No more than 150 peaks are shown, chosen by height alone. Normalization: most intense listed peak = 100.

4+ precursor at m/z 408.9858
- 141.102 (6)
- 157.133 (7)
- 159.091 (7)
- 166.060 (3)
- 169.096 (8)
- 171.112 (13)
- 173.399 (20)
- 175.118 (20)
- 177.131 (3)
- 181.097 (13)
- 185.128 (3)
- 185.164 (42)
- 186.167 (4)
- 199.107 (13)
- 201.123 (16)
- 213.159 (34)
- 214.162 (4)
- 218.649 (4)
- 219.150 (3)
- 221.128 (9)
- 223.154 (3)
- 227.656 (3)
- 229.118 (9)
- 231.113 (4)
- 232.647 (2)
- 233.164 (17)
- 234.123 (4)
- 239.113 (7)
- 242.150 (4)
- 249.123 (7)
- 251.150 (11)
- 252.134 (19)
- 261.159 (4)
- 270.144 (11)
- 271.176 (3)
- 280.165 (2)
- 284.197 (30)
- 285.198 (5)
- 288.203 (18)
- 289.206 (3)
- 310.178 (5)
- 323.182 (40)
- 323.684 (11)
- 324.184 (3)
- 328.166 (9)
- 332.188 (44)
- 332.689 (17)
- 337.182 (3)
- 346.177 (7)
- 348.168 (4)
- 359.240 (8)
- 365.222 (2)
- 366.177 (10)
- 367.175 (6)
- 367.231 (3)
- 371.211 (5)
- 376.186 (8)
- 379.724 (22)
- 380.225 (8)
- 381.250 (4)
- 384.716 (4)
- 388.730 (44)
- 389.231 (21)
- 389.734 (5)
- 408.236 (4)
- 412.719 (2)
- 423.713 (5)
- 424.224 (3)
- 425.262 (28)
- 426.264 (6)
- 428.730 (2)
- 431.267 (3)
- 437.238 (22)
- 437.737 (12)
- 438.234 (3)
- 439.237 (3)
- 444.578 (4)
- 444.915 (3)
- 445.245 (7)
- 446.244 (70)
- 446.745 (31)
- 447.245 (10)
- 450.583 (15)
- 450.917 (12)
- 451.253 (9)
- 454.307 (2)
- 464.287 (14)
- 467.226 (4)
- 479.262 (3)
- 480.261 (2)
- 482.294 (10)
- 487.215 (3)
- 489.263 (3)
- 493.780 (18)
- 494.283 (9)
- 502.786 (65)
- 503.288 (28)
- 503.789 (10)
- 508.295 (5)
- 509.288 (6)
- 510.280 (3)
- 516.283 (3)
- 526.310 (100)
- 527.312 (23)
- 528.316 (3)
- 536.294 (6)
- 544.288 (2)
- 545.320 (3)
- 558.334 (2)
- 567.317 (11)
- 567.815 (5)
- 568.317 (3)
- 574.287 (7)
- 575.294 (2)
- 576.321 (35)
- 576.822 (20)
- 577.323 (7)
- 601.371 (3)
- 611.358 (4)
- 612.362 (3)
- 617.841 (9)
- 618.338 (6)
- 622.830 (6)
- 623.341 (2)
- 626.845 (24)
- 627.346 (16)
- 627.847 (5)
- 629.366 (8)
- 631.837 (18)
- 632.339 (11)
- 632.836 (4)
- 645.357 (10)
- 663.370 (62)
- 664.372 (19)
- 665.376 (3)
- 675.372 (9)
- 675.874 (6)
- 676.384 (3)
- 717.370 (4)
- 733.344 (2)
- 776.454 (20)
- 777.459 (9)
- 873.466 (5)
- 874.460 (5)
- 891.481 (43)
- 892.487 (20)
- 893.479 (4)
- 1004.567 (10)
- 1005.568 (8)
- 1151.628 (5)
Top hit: VIAPTFIDLHTHLR
Reliability: high
Mods: none | Share of listed intensity explained: 87% | Cleavages seen: 12 of 13 | Protein: Dihydroorotase (pyrC, A0A0D8FVS4) | Measured neutral mass: 1631.914 Da
Peak identities:
526.310: y4
446.244: y7^2+
502.786: y8^2+
663.370: y5
388.730: y6^2+
332.188: y5^2+
891.481: y7
185.164: a2
323.182: y5-18^2+
576.321: y9^2+
213.159: b2
446.745: y7^2+ isotope
284.197: b3
503.288: y8^2+ isotope
425.262: y3
626.845: y10^2+
527.312: y4 isotope
437.238: y7-18^2+
379.724: y6-18^2+
389.231: y6^2+ isotope
892.487: y7 isotope
576.822: y9^2+ isotope
776.454: y6
175.118: y1
252.134: internal-APT-18
664.372: y5 isotope
288.203: y2
493.780: y8-18^2+
332.689: y5^2+ isotope
233.164: internal-FI-28
201.123: internal-ID-28
627.346: y10^2+ isotope
450.583: y11^3+
464.287: b5-18
171.112: internal-PT-28
181.097: internal-PT-18
199.107: internal-PT
450.917: y11^3+ isotope
437.737: y7-18^2+ isotope
323.684: y5-18^2+ isotope
567.317: y9-18^2+
251.150: internal-LH
270.144: internal-APT
366.177: internal-DLH
1004.567: y8
482.294: b5
503.789: y8^2+ 2nd isotope
645.357: y5-18
447.245: y7^2+ 2nd isotope
675.372: y11^2+
229.118: internal-ID
221.128: internal-TF-28
617.841: y10-18^2+
328.166: internal-PTF-18
451.253: y11^3+ 2nd isotope
494.283: y8-18^2+ isotope
777.459: y6 isotope
629.366: b6
376.186: internal-FID
1005.568: y8 isotope
169.096: internal-AP
380.225: y6-18^2+ isotope
346.177: internal-PTF
239.113: internal-HT
574.287: internal-PTFID
577.323: y9^2+ 2nd isotope
157.133: internal-IA-28
249.123: internal-TF
426.264: y3 isotope
509.288: y4-17
141.102: internal-AP-28
618.338: y10-18^2+ isotope
675.874: y11^2+ isotope
873.466: y7-18
389.734: y6^2+ 2nd isotope
508.295: y4-18
1151.628: y9
567.815: y9-18^2+ isotope
627.847: y10^2+ 2nd isotope
285.198: b3 isotope
186.167: a2 isotope
611.358: b6-18
381.250: b4
261.159: internal-FI
467.226: internal-DLHT
214.162: b2 isotope
231.113: internal-TF-18
665.376: y5 2nd isotope
601.371: a6
528.316: y4 2nd isotope
185.128: internal-IA
479.262: internal-IDLH
271.176: y2-17
289.206: y2 isotope
612.362: b6-18 isotope
223.154: internal-LH-28
324.184: y5-18^2+ 2nd isotope
568.317: y9-18^2+ 2nd isotope
575.294: internal-PTFID isotope

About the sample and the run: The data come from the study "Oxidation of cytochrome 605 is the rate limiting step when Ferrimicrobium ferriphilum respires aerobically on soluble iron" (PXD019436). Biological source: Ferrimicrobium acidiphilum DSM 19497. The protein sample was treated with trypsin for digestion. Setup: Orbitrap Fusion, HCD.